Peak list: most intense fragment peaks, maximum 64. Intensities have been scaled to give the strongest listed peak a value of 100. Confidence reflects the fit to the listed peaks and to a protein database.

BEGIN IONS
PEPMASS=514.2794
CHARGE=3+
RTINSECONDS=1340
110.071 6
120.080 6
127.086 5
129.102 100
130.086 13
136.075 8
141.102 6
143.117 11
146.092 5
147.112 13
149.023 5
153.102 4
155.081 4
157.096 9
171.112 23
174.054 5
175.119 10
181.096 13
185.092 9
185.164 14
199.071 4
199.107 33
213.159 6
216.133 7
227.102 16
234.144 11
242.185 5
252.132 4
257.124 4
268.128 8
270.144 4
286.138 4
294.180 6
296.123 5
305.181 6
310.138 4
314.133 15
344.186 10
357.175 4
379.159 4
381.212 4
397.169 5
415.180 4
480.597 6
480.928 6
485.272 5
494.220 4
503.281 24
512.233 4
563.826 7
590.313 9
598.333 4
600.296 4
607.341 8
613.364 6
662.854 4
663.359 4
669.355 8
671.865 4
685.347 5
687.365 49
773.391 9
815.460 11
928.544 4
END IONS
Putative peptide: TPESPTIKPSPTASK
Estimated confidence: 0.99
PTMs: none
Formula: C67H113N17O24
Monoisotopic mass: 1539.8144 Da
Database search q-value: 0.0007
Cleavage: one end was not made by the enzyme
Matched peaks: 129.102 y1-H2O, 130.086 y1-NH3, 147.112 y1, 157.096 int. SP-CO, 171.112 a2, 181.096 b2-H2O, 185.092 int. SP, 199.107 b2, 216.133 y2-H2O, 227.102 int. PE, 234.144 y2, 242.185 int. IK, 252.132 int. PTA-H2O, 268.128 int. SPT-H2O, 270.144 int. PTA, 286.138 int. SPT, 296.123 int. PES-H2O, 305.181 y3, 310.138 b3-H2O, 314.133 int. PES, 344.186 y7++, 357.175 int. SPTA, 397.169 b4-H2O, 415.180 b4, 480.597 y14+++, 480.928 y14+++ 13C, 485.272 y5-H2O, 494.220 b5-H2O, 503.281 y5, 512.233 b5, 563.826 y11++, 590.313 y6, 598.333 y12-H2O++, 607.341 y12++, 662.854 y13-H2O++, 663.359 y13-H2O++ 13C, 669.355 y7-H2O, 671.865 y13++, 687.365 y7, 815.460 y8, 928.544 y9

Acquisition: Digestion of the proteins employed trypsin. Fragmentation was carried out by HCD.